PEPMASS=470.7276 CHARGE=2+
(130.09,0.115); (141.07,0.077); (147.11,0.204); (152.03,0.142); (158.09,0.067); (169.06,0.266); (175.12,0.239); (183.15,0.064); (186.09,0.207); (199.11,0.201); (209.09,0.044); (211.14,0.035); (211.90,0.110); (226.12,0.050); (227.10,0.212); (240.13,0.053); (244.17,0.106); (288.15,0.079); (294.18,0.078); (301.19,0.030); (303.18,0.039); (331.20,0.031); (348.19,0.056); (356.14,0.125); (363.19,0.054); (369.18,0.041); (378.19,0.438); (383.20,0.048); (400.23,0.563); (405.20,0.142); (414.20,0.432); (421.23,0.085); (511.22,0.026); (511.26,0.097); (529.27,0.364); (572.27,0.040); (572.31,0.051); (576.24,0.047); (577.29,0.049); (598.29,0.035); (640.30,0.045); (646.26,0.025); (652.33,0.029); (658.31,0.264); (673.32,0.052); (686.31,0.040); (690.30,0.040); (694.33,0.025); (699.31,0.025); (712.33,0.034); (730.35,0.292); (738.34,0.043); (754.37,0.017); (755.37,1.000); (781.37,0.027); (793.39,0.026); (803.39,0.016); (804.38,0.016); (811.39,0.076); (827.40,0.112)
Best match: GQPEEPAGR, 99%
PTMs: none | Elemental formula: C38H61N13O15 | Theoretical neutral mass: 939.4410 Da | Precursor error: -0.4 ppm | Protein: Zinc finger CCCH domain-containing protein 11A (Zc3h11a, Q6NZF1) | Position in protein: 430-438 | Taxon: Mus musculus
Peaks accounted for:
175.12  y1
303.18  y3
400.23  y4
529.27  y5
658.31  y6
755.37  y7
378.19  y7 2+
186.09  b2
383.20  y4-NH3
511.26  y5-H2O
640.30  y6-H2O
738.34  y7-NH3
369.18  y7-H2O 2+
169.06  b2-NH3
158.09  a2
199.11  PE-CO internal
209.09  PE-H2O internal
226.12  QP internal
227.10  PE internal
356.14  PEE internal
Likely also present: LPGTSHGGSK (2+), giving y1 147.11, b2 211.14, y4 348.19, y6 572.27, y7 673.32, y8 730.35, y9 827.40

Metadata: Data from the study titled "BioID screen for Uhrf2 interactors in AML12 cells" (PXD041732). The sample was prepared from Mus musculus. Sample details: strain: AML12; material: hepatocyte cell line cells; genotype: doxycycline-inducible Uhrf2-BioID; treatment: doxycycline + MG-132; dose: doxycycline 10 ug/ml, MG-132 5 uM; medium: DMEM, 10% FBS, 1% penicillin/streptomycin, 50 uM biotin; extract: streptavidin pull-down of biotinylated proteins. Enzyme: trypsin. Data acquired on Q Exactive HF.